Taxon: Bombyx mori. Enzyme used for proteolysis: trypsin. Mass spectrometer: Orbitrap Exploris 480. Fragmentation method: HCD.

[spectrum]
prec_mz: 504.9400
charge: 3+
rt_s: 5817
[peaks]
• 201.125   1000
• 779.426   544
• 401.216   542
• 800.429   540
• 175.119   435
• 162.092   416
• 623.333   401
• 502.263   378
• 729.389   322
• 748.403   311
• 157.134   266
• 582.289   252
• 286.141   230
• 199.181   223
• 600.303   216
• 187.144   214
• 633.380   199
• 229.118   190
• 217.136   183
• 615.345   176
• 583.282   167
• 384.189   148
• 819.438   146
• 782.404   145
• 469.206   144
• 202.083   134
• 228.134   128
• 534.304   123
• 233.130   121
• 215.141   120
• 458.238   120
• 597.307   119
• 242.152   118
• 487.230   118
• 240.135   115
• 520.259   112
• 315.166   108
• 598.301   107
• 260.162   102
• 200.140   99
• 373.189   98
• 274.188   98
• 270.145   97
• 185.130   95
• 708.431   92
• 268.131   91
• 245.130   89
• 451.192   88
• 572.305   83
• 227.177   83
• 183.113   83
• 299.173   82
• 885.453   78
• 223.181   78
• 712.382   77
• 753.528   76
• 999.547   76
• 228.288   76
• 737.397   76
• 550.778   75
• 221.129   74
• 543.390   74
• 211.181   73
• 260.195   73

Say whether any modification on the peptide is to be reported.
Nope.

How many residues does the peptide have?
The peptide is 14 residues long.

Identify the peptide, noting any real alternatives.
#1 EGVSNIIANLTPER: secure

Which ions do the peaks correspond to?
  175.119 y1 +R
  401.216 y3 +PE
  502.263 y4 +T
  615.345 y5 +L
  729.389 y6 +N
  800.429 y7 +A
  286.141 b3 +EGV
  600.303 b6 +SNI
  384.189 y3-NH3
  299.173 y5-H2O²⁺
  268.131 b3-H2O
  469.206 b5-H2O
  582.289 b6-H2O
  572.305 a6
  315.166 internal SNI

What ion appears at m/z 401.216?
mz=401.216; ion=y3; description=the last 3 residues (PER), charge 1+